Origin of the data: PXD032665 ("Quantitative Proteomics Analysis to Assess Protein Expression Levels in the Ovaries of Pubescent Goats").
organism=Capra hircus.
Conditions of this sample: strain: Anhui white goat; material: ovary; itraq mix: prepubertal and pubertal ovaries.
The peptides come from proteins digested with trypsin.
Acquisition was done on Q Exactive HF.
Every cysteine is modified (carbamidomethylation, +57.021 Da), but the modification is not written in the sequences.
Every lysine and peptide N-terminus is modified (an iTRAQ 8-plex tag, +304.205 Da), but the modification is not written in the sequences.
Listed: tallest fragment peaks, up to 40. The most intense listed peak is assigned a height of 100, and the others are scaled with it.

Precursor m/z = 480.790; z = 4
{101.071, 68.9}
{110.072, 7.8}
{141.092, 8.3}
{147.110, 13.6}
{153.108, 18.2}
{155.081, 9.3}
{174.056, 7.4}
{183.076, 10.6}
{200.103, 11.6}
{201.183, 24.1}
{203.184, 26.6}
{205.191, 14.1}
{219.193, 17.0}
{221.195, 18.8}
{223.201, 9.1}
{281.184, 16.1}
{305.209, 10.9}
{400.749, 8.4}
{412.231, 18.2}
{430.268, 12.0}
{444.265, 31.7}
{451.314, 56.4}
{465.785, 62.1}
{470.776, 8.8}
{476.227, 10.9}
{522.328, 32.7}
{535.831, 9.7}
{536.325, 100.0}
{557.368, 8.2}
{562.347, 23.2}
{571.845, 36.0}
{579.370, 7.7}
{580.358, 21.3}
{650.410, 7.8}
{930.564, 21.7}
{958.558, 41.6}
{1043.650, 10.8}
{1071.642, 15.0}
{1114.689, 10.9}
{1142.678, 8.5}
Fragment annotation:
ion	m/z
imm(Q)	101.071
int(AQ)	200.103
whole tag	305.209
b4^2+	400.749
b5^2+	444.265
y1	451.314
b6-H2O^2+	470.776
b7^2+	536.325
b2-NH3	557.368
y2-NH3	562.347
b8^2+	571.845
y2	579.370
y3	650.410
a6	930.564
b6	958.558
a7	1043.650
b7	1071.642
a8	1114.689
b8	1142.678
Ranked matches:
1. LRPESALAQAQK	very high, 99%
PTMs: only the fixed ones; Share of listed intensity explained: 57%; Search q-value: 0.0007; Measured neutral mass: 1919.131 Da; Order not fixed by the main ion series: L1-E4